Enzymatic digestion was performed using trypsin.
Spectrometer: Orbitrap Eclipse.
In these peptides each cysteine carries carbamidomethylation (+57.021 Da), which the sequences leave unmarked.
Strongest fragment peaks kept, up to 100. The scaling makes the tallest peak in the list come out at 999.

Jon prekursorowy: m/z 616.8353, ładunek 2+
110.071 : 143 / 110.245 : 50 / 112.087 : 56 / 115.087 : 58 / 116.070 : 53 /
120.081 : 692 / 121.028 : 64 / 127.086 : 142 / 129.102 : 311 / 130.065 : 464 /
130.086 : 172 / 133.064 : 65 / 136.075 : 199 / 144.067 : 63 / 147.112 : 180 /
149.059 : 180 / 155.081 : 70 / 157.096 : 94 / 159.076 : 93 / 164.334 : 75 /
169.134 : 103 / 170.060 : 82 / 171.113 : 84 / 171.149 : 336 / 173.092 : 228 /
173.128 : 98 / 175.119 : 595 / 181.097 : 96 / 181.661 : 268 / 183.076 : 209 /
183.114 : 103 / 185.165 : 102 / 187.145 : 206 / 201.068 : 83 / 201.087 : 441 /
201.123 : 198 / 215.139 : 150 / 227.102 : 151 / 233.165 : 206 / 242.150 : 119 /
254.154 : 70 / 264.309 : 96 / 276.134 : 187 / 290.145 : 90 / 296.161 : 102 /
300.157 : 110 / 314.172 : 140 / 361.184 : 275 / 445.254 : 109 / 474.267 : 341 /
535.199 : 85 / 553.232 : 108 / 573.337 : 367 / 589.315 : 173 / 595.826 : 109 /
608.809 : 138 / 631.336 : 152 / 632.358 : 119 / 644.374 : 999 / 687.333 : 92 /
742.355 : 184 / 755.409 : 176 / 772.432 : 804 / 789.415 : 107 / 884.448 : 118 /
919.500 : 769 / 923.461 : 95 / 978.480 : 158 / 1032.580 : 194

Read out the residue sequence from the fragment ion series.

The precursor at m/z 616.8353 with charge 2+ has a neutral mass of 1231.656 Da.

We read the y series from the C-terminus, starting from water plus a proton (19.018):
y1 175.119: +156.101 = R
y2 290.145: +115.026 = D
y3 361.184: +71.039 = A
y4 474.267: +113.083 = L/I
y5 573.337: +99.070 = V
y6 644.374: +71.037 = A
y7 772.432: +128.058 = Q
y8 919.500: +147.068 = F
y9 1032.580: +113.080 = L/I
Gap between the last y ion and the whole peptide (MH+): 200.08 = a gap consistent with A + E

Series: b; read from: N-terminus; start: a proton (1.007):
b2 201.087: +200.080 = a gap consistent with A + E
b3 314.172: +113.085 = L/I

Partial sequence: [gap 200.080]LFQAVLADR. Any L could be I.

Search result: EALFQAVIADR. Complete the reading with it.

200.080 Da is EA, whose residues add up to 200.080.
Calculated mass 1231.656 Da; observed 1231.656 Da.

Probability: 0.99
Peak labels:
112.09  immonium R-NH3
120.08  immonium F
171.11  int AV
173.09  a2
175.12  y1
183.08  b2-H2O
201.09  b2
276.13  int FQ
290.15  y2
296.16  b3-H2O
300.16  int IAD
314.17  b3
361.18  y3
474.27  y4
573.34  y5
644.37  y6
755.41  y7-NH3
772.43  y7
919.50  y8
1032.58  y9